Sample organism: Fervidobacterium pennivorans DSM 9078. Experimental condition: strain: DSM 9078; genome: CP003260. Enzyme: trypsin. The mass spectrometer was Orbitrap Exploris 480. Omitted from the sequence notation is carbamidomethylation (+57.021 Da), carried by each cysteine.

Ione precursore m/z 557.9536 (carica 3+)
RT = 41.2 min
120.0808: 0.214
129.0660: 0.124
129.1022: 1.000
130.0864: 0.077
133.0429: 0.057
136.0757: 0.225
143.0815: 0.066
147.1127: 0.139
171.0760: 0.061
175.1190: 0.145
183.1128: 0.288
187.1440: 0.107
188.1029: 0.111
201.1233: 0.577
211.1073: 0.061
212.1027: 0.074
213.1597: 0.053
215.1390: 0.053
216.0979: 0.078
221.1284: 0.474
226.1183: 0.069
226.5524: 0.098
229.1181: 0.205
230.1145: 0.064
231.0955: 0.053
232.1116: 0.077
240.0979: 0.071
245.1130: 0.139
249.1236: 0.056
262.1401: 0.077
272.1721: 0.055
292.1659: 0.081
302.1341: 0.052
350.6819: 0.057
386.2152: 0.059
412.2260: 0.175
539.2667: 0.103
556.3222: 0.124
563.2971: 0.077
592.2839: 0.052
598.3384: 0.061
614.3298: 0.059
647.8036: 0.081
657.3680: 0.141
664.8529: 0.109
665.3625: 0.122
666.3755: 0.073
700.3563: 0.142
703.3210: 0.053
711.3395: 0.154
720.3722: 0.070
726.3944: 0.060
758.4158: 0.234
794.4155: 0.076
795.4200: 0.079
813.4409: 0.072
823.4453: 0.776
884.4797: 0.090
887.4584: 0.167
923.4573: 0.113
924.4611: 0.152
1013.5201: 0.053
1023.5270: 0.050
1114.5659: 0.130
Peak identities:
147.1127 y1
563.2971 y4
700.3563 y5
350.6819 y5++
813.4409 y6
884.4797 y7
1013.5201 y8
1114.5659 y9
614.3298 y10++
664.8529 y11++
216.0979 b2
129.1022 y1-H2O
130.0864 y1-NH3
720.3722 y12-NH3++
188.1029 a2
ID: NTQTITEALHEMRK (99%)
Chemical formula: C69H118N22O24S | Precursor mass error: -1.2 ppm | From protein: Mg/Co/Ni transporter MgtE with CBS domain (Ferpe_1501, H9UDH7) | Location: 16-29 | Observed mass: 1670.839 Da | Residues the ladder does not order: N1-T2, E11-R13